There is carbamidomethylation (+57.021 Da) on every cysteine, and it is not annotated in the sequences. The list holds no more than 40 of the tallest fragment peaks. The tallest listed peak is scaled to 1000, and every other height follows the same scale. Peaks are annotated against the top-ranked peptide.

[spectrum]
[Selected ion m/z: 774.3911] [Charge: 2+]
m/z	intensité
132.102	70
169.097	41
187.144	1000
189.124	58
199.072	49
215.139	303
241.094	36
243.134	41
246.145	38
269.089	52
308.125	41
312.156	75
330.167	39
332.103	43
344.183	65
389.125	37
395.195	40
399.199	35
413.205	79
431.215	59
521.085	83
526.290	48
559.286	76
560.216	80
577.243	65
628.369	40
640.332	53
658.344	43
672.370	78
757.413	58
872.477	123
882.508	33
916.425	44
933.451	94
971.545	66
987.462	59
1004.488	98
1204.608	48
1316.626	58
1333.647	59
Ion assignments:
- y1 +L, 132.102
- y2 +G, 189.124
- y3 +G, 246.145
- y6 +CGN, 577.243
- y9 +KEV, 933.451
- y10 +A, 1004.488
- y11^2+ +L, 559.286
- y12 +S, 1204.608
- y13 +E, 1333.647
- b2 +TI, 215.139
- b3 +E, 344.183
- b4 +S, 431.215
- b8, 872.477
- b9 +V, 971.545
- y6-NH3, 560.216
- y9-NH3, 916.425
- y10-NH3, 987.462
- y13-NH3, 1316.626
- b4-H2O, 413.205
- b5-H2O, 526.290
- a2, 187.144
- int IE, 243.134
- int IES-H2O, 312.156
- int IES, 330.167
- int CGN, 332.103
- int CGNG, 389.125
Best match: TIESLAKEVCGNGGL - 99%
PTMs: only the fixed ones; Organism: Caenorhabditis elegans; Neutral mass: 1546.768 Da; Peptide ends: one end was not made by the enzyme; Residues the ladder does not order: T1-I2, K7-E8, C10-N12

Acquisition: Source species: Caenorhabditis elegans. Recorded for this sample: strain: syp-4::ha(ie29); gfp::cosa-1(meIs8); genotype: HA-tagged SYP-4, GFP-tagged COSA-1; material: meiotic nuclei from germline; time: young adult (48 hours after L1); medium: peptone-enriched nematode growth medium with E. coli OP50; treatment: bait: anti-HA antibody (SYP-4::HA); extract: anti-HA immunoprecipitation, in-gel digestion. The proteins were cleaved with chymotrypsin.